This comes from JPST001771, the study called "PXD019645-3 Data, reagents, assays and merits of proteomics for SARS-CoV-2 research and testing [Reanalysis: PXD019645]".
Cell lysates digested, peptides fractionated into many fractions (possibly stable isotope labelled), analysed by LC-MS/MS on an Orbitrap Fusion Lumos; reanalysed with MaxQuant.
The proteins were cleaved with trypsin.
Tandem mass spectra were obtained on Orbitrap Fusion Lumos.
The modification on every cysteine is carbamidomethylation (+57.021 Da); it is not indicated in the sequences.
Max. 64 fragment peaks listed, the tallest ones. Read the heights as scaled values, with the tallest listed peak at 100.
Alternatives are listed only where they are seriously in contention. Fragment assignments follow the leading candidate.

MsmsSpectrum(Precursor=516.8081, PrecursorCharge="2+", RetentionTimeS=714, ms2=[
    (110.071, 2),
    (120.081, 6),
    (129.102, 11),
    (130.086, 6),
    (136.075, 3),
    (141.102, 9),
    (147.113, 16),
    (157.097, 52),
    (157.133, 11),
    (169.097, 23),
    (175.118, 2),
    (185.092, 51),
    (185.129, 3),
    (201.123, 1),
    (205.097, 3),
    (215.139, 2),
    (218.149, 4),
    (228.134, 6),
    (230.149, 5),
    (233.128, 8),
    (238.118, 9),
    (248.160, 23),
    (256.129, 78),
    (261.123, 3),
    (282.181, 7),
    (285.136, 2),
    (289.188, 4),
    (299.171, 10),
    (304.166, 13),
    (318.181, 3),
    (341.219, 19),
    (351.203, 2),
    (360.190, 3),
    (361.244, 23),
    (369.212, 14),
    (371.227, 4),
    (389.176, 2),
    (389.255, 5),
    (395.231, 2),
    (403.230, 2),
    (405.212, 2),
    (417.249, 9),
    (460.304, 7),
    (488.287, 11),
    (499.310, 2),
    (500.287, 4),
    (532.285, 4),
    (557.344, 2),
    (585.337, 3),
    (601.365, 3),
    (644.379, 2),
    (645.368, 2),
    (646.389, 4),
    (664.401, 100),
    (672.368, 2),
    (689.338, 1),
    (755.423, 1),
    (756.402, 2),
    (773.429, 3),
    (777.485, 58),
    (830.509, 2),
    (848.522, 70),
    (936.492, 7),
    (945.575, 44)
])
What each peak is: y(1) +K (147.113) | y(2) +T (248.160) | y(3) +L (361.244) | y(6) +FGV (664.401) | y(7) +I (777.485) | y(8) +A (848.522) | y(9) +P (945.575) | b(2) +SP (185.092) | b(3) +A (256.129) | b(4) +I (369.212) | b(7) +FGV (672.368) | y(1)-H2O (129.102) | y(1)-NH3 (130.086) | y(2)-H2O (230.149) | y(6)-H2O (646.389) | y(8)-H2O (830.509) | b(3)-H2O (238.118) | b(4)-H2O (351.203) | a(2) (157.097) | a(3) (228.134) | a(4) (341.219) | a(7) (644.379) | internal-PA-CO (141.102) | internal-AI-CO (157.133) | internal-PA (169.097) | internal-AI (185.129) | internal-FG (205.097) | internal-LT (215.139) | internal-PAI (282.181) | internal-FGV (304.166) | internal-IFG (318.181) | internal-GVLT (371.227) | internal-IFGV (417.249) | internal-PAIFGV (585.337) | imm F (120.081)
Putative peptide: SPAIFGVLTK 0.99
Modifications: none | Elemental formula: C49H81N11O13 | Calculated monoisotopic mass: 1031.6015 Da | Backbone bonds with an ion: 7 of 9 | Neutral mass: 1031.602 Da